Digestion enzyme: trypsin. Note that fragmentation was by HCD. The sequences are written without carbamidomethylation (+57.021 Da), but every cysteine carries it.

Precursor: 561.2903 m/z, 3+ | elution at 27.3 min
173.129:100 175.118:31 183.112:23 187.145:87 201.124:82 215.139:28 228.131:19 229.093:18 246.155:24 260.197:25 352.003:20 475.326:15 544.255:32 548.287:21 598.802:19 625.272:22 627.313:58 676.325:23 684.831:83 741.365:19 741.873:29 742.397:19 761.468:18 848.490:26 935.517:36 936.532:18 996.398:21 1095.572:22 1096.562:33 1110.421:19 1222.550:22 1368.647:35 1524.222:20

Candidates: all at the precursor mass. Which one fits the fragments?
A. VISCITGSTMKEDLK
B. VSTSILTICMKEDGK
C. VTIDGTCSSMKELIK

Best fit: C

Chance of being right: 0.99
Peak labels:
a2 173.129
b2-H2O 183.112
y3^2 187.145
b2 201.124
TI internal 215.139
y2 260.197
y9^2 548.287
y10^2 598.802
y11^2 627.313
y12-NH3^2 676.325
y12^2 684.831
y13^2 741.365
y13^2 isotope 741.873
y6 761.468
y7 848.490
y8 935.517
y9 1095.572
y12 1368.647